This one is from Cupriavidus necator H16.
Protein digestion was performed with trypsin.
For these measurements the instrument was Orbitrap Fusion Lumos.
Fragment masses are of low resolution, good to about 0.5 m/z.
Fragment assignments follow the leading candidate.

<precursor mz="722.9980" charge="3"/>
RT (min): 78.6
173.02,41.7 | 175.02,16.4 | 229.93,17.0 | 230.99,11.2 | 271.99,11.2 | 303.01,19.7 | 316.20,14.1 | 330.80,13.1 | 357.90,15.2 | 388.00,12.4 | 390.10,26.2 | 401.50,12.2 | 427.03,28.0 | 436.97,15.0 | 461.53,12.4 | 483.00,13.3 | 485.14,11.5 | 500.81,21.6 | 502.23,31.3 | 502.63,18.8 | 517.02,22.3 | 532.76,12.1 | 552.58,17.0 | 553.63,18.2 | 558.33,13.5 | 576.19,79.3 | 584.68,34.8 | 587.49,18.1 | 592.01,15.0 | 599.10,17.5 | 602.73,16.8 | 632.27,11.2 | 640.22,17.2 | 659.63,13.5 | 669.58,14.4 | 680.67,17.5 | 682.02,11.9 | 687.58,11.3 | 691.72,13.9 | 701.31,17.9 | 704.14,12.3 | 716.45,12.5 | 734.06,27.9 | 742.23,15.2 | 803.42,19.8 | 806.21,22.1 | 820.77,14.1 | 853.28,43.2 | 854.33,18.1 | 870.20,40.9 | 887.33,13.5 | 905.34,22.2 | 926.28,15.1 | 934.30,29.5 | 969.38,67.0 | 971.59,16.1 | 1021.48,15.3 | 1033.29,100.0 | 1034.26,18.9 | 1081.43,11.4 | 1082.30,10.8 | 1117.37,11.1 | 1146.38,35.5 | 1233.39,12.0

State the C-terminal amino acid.
The residue is arginine (R).

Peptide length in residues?
It contains 19 residues.

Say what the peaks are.
- y1, 175.02
- y3, 303.01
- y4, 390.10
- y6, 576.19
- y8, 870.20
- y9, 1033.29
- y9^2, 517.02
- y10, 1146.38
- y11, 1233.39
- b8, 934.30
- b9, 1021.48
- b9-18^2, 502.23
- b11-18^2, 640.22
- a2, 173.02
- y9 M+1, 1034.26

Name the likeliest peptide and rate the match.
TVKQESFNSIYM(ox)M(ox)ADSGAR [98%]

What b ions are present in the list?
b8 and b9.

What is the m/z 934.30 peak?
Ion: b8. m/z: 934.30. Corresponds to the first 8 residues (TVKQESFN), charge 1+.

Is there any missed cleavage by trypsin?
Missed cleavage count: 1; located after K3.

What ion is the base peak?
m/z 1033.29, ion y9, the last 9 residues (YMMADSGAR), charge 1+.